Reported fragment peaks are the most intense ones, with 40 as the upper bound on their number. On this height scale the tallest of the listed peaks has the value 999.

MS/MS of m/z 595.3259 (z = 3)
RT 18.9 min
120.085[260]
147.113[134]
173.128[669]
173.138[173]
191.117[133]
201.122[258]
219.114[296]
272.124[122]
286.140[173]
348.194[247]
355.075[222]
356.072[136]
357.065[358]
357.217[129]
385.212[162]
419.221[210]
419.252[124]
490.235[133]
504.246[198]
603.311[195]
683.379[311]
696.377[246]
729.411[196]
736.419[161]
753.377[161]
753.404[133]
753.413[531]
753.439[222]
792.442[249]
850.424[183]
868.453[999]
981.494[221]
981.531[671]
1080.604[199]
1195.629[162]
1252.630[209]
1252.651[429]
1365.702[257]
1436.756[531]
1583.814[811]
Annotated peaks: [(147.113, "y1"), (696.377, "y6"), (753.404, "y7"), (981.531, "y9"), (1080.604, "y10"), (1195.629, "y11"), (1252.630, "y12"), (1365.702, "y13"), (1436.756, "y14"), (1583.814, "y15"), (201.122, "b2"), (348.194, "b3"), (419.221, "b4"), (850.424, "y8-H2O"), (173.128, "a2"), (191.117, "int(FA-CO)"), (219.114, "int(FA)"), (272.124, "int(GDV)"), (286.140, "int(IGD)")]
Match: SIFAIGDVIDGPMLAHK
Estimated confidence: 0.99
PTMs: none; Precursor error: +12.3 ppm; Explained intensity: 50%; Cleavages seen: 10 of 16; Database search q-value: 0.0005; Organism: Strongyloides stercoralis; Neutral mass: 1782.956 Da; Residues whose order the peaks leave open: S1-I2, I9-D10, P12-H16

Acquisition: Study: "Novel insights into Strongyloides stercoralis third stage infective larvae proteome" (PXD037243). Source organism: Strongyloides stercoralis. The study characterises the proteome of Strongyloides stercoralis infective third-stage larvae (iL3) cultured from the stool of an infected person. Identified proteins were annotated by GO and InterPro terms and screened for low homology and predicted B-cell epitopes to propose serodiagnostic candidates. There is no comparison between conditions. Experimental condition: material: infective third-stage larvae (iL3); time: 3 days agar plate culture; extract: RapiGest SF in TEAB lysate, tryptic digest. Digestion enzyme: trypsin. Acquisition instrument: TripleTOF 5600.